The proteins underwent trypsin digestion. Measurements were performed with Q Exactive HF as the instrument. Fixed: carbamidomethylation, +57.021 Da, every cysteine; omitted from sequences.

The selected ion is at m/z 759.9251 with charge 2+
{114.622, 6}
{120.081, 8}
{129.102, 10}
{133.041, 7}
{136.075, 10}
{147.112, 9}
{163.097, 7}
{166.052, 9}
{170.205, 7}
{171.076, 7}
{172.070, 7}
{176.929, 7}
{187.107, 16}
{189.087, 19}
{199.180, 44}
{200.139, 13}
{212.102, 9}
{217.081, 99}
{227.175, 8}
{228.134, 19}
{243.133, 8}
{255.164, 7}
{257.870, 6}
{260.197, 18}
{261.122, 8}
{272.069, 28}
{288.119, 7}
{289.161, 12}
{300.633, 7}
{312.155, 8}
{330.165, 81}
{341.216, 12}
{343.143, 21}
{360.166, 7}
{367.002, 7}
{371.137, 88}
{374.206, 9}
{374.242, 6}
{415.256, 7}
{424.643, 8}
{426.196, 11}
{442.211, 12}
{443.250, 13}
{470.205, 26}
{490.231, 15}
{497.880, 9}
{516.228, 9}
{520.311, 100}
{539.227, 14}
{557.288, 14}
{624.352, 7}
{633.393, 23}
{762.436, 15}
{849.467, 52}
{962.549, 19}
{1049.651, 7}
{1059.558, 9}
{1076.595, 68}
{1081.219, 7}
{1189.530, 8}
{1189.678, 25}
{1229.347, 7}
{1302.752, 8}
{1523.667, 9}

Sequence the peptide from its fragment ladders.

In neutral form, the 2+ precursor at m/z 759.9251 has a mass of 1517.836 Da.

y ladder (C-terminus first), start = water + proton (19.018):
y1 147.112: +128.094 = K
y2 260.197: +113.085 = L/I
y4 520.311: +260.114 = a mass that would fit L/I + M(+15.99), or P + Y
y5 633.393: +113.082 = L/I
y6 762.436: +129.043 = E
y7 849.467: +87.031 = S
y8 962.549: +113.082 = L/I
y9 1076.595: +114.046 = N
y10 1189.678: +113.083 = L/I
y11 1302.752: +113.074 = L/I
From the final y ion to the full peptide (MH+): 216.09 = a mass that would fit D + T, or E + S

b-ion ladder, read starting at the N-terminus, from a single proton (1.007):
b2 217.081: +216.074 = a mass that would fit D + T, or E + S
b3 330.165: +113.084 = L/I
b4 443.250: +113.085 = L/I
b5 557.288: +114.038 = N

Together the steps give (216.074 Da)LLNLSEL(260.114 Da)LK, with each open stretch written as its mass. Each L may be isoleucine.

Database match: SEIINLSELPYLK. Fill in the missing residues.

SE weighs 216.075, for the gap of 216.074.
PY weighs 260.116, for the gap of 260.114.
Peptide mass: 1517.834 Da (calculated).

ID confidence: 99%
Marked peaks: y1 at 147.112, y2 at 260.197, y4 at 520.311, y5 at 633.393, y6 at 762.436, y7 at 849.467, y8 at 962.549, y9 at 1076.595, y10 at 1189.678, y11 at 1302.752, b2 at 217.081, b3 at 330.165, b4 at 443.250, b5 at 557.288, y1-H2O at 129.102, y9-NH3 at 1059.558, b3-H2O at 312.155, a2 at 189.087, a4 at 415.256, int(II-CO) at 199.180, int(IN-CO) at 200.139, int(II) at 227.175, int(IN) at 228.134, int(EI) at 243.133, int(PY) at 261.122, int(IIN) at 341.216, int(LPY) at 374.206, imm(Y) at 136.075